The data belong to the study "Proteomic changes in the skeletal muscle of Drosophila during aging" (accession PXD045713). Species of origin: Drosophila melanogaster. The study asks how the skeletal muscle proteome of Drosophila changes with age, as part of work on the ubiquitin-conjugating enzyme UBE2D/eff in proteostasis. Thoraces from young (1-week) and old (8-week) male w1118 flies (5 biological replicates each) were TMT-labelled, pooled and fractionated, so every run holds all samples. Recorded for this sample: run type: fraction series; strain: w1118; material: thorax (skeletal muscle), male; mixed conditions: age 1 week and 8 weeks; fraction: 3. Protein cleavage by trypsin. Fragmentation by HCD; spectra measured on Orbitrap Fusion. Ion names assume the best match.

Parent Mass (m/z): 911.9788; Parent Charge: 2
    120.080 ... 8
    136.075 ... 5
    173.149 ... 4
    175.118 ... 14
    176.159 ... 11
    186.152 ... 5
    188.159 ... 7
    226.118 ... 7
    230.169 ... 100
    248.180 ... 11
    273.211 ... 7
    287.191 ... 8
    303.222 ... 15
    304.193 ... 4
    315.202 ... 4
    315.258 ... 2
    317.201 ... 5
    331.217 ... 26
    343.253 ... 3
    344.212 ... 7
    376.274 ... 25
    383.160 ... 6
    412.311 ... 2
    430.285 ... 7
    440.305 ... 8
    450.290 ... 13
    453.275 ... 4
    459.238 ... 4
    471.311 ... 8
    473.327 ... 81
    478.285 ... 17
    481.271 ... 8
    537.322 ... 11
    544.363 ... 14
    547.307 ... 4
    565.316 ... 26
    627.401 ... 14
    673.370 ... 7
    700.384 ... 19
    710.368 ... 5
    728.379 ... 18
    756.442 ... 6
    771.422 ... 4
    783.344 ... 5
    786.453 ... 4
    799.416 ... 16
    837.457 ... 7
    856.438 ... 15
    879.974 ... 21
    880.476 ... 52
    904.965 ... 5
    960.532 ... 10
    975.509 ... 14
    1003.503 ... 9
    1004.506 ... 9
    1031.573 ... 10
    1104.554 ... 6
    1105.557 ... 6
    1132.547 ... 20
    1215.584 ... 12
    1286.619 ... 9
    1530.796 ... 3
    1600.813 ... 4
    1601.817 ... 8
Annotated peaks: 120.080 = Imm-F | 136.075 = Imm-Y | 230.169 = whole tag | 303.222 = a_1 | 331.217 = b_1 | 376.274 = y_1 | 450.290 = a_2 | 473.327 = y_2 | 478.285 = b_2 | 537.322 = a_3 | 544.363 = y_3 | 547.307 = b_3-H2O | 565.316 = b_3 | 627.401 = y_4-CH4SO | 700.384 = a_4 | 710.368 = b_4-H2O | 728.379 = b_4 | 756.442 = y_5-CH4SO | 771.422 = a_5 | 799.416 = b_5 | 856.438 = b_6 | 879.974 = precursor-CH4SO(2+) | 960.532 = y_7-CH4SO | 975.509 = a_7 | 1003.503 = b_7 | 1004.506 = b_7 isotope | 1031.573 = y_8-CH4SO | 1104.554 = a_8 | 1105.557 = a_8 isotope | 1132.547 = b_8 | 1215.584 = b_9-CH4SO | 1286.619 = b_10-CH4SO
Peptide matches:
- [TMT6plex]-TFSYAGFEM[Oxidation]APK[TMT6plex] (0.99)
PTMs: a TMT 6/10/11-plex tag on the N-terminus, oxidation on M9 and a TMT 6/10/11-plex tag on K12; Precursor neutral mass: 1821.943 Da; Stretches of unproven order: none